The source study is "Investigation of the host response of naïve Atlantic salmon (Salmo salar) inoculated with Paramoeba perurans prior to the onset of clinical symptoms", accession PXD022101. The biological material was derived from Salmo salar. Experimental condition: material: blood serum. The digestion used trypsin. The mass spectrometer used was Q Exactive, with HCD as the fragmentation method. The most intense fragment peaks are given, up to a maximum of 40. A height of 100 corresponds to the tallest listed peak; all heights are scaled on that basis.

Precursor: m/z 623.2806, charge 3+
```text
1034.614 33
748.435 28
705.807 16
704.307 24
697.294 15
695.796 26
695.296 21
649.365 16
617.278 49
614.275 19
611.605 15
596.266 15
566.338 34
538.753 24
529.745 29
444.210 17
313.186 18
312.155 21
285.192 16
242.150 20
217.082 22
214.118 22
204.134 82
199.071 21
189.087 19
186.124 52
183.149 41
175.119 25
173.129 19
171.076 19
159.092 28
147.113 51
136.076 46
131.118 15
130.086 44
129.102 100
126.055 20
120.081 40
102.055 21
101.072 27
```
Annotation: 129.102 y1-H2O, 204.134 y2, 186.124 y2-H2O, 147.113 y1, 617.278 prec-H2O(3+), 130.086 y1-NH3, 101.072 Imm-Q, 217.082 b2, 199.071 b2-H2O, 312.155 b3-H2O, 102.055 a1, 189.087 a2, 313.186 QLA internal, 444.210 y4-NH3, 705.807 y13(2+), 697.294 y13-NH3(2+)
Top hit: ESLQLAAPIDDTDQEGK with a potassium ion in place of a proton (+37.956 Da); the site is not settled
Reliability: 40%
Alternative assignments: something else, 60%
Observed mass: 1866.820 Da